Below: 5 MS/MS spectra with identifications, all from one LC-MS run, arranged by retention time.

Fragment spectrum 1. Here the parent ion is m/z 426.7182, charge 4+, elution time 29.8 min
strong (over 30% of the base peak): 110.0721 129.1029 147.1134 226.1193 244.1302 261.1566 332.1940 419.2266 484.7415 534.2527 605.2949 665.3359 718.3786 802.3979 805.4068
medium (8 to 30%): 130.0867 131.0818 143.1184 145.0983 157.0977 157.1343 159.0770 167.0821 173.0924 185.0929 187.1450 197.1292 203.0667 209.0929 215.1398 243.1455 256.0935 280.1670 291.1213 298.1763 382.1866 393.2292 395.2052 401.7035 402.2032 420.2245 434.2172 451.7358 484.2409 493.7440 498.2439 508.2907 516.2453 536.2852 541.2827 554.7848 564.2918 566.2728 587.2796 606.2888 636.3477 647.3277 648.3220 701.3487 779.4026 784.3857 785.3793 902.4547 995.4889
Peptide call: TGNHGVVHPSLADSANK
P(correct): 99%
Modified residues: none
Precursor mass error: +2.9 ppm
From protein: Complex I assembly factor ACAD9, mitochondrial (ACAD9, Q9H845)
Residues: 484-500
Matched peaks: 110.0721 [immonium H] | 129.1029 [y1-H2O] | 130.0867 [y1-NH3] | 131.0818 [y2^2] | 147.1134 [y1] | 157.0977 [internal GV] | 159.0770 [b2] | 167.0821 [internal PS-H2O] | 185.0929 [internal PS] | 203.0667 [internal DS] | 243.1455 [y2-H2O] | 244.1302 [y2-NH3] | 256.0935 [b3-NH3] | 261.1566 [y2] | 280.1670 [internal PSL-H2O] | 298.1763 [internal PSL] | 332.1940 [y3] | 393.2292 [internal HGVV] | 401.7035 [b8^2] | 402.2032 [y4-NH3] | 419.2266 [y4] | 451.7358 [y9^2] | 484.2409 [internal PSLAD] | 484.7415 [b10-H2O^2] | 493.7440 [b10^2] | 516.2453 [y5-H2O] | 534.2527 [y5] | 541.2827 [b11-H2O^2] | 566.2728 [b6] | 587.2796 [y6-H2O] | 605.2949 [y6] | 647.3277 [b7-H2O] | 665.3359 [b7] | 701.3487 [y7-NH3] | 718.3786 [y7] | 784.3857 [b8-H2O] | 785.3793 [b8-NH3] | 802.3979 [b8] | 805.4068 [y8] | 902.4547 [y9]

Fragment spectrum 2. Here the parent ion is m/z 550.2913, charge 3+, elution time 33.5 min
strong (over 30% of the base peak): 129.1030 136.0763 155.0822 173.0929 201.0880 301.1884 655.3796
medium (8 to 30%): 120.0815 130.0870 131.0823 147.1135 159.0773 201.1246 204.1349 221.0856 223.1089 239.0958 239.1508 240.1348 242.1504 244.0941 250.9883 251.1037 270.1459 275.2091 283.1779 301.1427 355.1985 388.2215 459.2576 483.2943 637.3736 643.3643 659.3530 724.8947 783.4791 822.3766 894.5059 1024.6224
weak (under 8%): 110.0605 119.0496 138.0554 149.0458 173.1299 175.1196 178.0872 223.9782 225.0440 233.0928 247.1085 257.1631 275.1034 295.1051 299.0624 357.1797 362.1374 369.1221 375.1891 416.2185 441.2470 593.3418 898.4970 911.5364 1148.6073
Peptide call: AEYSSSLQKPVASPGK
P(correct): 99%
Modified residues: none
Precursor mass error: +3.2 ppm
From protein: Complex I intermediate-associated protein 30, mitochondrial (NDUFAF1, Q9Y375)
Residues: 33-48
Matched peaks: 129.1030 [y1-H2O] | 130.0870 [y1-NH3] | 131.0823 [internal AS-CO] | 136.0763 [immonium Y] | 147.1135 [y1] | 155.0822 [internal PG] | 159.0773 [internal AS] | 173.0929 [a2] | 173.1299 [internal SL-CO] | 201.0880 [b2] | 201.1246 [internal SL] | 204.1349 [y2] | 223.1089 [internal YS-CO] | 233.0928 [internal YS-H2O] | 242.1504 [internal LQ] | 251.1037 [internal YS] | 257.1631 [internal QK] | 283.1779 [y3-H2O] | 301.1884 [y3] | 355.1985 [internal PVAS] | 375.1891 [internal SSSL] | 388.2215 [y4] | 416.2185 [internal SSLQ] | 441.2470 [y5-H2O] | 459.2576 [y5] | 637.3736 [y7-H2O] | 643.3643 [y13^2] | 655.3796 [y7] | 724.8947 [y14^2] | 783.4791 [y8] | 894.5059 [y9-NH3] | 911.5364 [y9] | 1024.6224 [y10]

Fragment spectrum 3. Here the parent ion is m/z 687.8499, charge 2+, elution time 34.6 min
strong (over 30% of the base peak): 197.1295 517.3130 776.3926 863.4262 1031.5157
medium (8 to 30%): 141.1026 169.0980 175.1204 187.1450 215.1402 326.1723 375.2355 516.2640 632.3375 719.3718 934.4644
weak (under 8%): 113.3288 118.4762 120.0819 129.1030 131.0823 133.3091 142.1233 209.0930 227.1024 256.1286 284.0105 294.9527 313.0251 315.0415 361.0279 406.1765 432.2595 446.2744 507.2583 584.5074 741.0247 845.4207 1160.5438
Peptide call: LTEPASGSDAASIR
P(correct): 99%
Modified residues: none
Precursor mass error: +4.8 ppm
From protein: Complex I assembly factor ACAD9, mitochondrial (ACAD9, Q9H845)
Residues: 180-193
Matched peaks: 141.1026 [internal PA-CO] | 169.0980 [internal PA] | 175.1204 [y1] | 187.1450 [a2] | 197.1295 [b2-H2O] | 209.0930 [internal EP-H2O] | 215.1402 [b2] | 227.1024 [internal EP] | 256.1286 [internal PAS] | 326.1723 [b3-H2O] | 375.2355 [y3] | 446.2744 [y4] | 507.2583 [y11-H2O^2] | 516.2640 [y11^2] | 517.3130 [y5] | 632.3375 [y6] | 719.3718 [y7] | 776.3926 [y8] | 845.4207 [y9-H2O] | 863.4262 [y9] | 934.4644 [y10] | 1031.5157 [y11]

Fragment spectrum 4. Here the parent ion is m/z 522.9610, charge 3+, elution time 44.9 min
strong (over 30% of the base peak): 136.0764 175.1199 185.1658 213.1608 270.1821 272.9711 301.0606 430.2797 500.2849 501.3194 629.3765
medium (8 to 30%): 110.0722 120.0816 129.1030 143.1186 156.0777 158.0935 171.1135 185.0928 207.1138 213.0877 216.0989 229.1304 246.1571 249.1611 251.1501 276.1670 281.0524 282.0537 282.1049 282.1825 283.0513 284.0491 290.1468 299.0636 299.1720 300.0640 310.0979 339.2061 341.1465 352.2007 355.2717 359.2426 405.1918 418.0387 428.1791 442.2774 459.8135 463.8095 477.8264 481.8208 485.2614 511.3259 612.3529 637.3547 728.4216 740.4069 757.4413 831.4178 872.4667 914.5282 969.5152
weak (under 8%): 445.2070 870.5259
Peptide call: IVGIQSPDQQAALAR
P(correct): 99%
Modified residues: none
Precursor mass error: +5.5 ppm
From protein: Evolutionarily conserved signaling intermediate in Toll pathway, mitochondrial (ECSIT, Q9BQ95)
Residues: 264-278
Matched peaks: 143.1186 [internal GI-CO] | 158.0935 [y1-NH3] | 171.1135 [internal GI] | 175.1199 [y1] | 185.0928 [internal SP] | 185.1658 [a2] | 213.0877 [internal PD] | 213.1608 [b2] | 216.0989 [internal QS] | 229.1304 [y2-NH3] | 246.1571 [y2] | 270.1821 [b3] | 299.1720 [internal GIQ] | 341.1465 [internal PDQ] | 359.2426 [y3] | 428.1791 [internal QSPD] | 430.2797 [y4] | 485.2614 [y9^2] | 501.3194 [y5] | 511.3259 [b5] | 612.3529 [y6-NH3] | 629.3765 [y6] | 740.4069 [y7-NH3] | 757.4413 [y7] | 872.4667 [y8] | 969.5152 [y9]

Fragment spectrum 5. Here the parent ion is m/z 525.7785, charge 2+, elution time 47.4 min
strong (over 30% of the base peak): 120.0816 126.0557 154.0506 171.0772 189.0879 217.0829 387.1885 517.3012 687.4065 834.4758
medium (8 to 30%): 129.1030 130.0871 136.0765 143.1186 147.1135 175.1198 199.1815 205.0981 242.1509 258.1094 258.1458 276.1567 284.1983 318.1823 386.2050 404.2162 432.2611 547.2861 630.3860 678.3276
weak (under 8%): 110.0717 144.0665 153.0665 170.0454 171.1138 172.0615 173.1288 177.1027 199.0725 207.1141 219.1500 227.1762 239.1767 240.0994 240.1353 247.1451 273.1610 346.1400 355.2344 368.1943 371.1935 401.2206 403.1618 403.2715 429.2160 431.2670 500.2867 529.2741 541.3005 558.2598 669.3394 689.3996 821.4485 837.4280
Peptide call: SEFGLIQEK
P(correct): 99%
Modified residues: none
Precursor mass error: +3.0 ppm
From protein: Complex I assembly factor ACAD9, mitochondrial (ACAD9, Q9H845)
Residues: 337-345
Matched peaks: 120.0816 [immonium F] | 129.1030 [y1-H2O] | 130.0871 [y1-NH3] | 143.1186 [internal GL-CO] | 147.1135 [y1] | 171.1138 [internal GL] | 177.1027 [internal FG-CO] | 189.0879 [a2] | 199.0725 [b2-H2O] | 199.1815 [internal LI-CO] | 205.0981 [internal FG] | 217.0829 [b2] | 227.1762 [internal LI] | 240.0994 [internal QE-H2O] | 242.1509 [internal IQ] | 258.1094 [internal QE] | 258.1458 [y2-H2O] | 276.1567 [y2] | 284.1983 [internal GLI] | 318.1823 [internal FGL] | 346.1400 [b3-H2O] | 355.2344 [internal LIQ] | 371.1935 [internal IQE] | 386.2050 [y3-H2O] | 387.1885 [y3-NH3] | 403.1618 [b4-H2O] | 404.2162 [y3] | 431.2670 [internal FGLI] | 517.3012 [y4] | 630.3860 [y5] | 687.4065 [y6] | 834.4758 [y7]

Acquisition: The sample originates from Homo sapiens. Peptide fragmentation: HCD.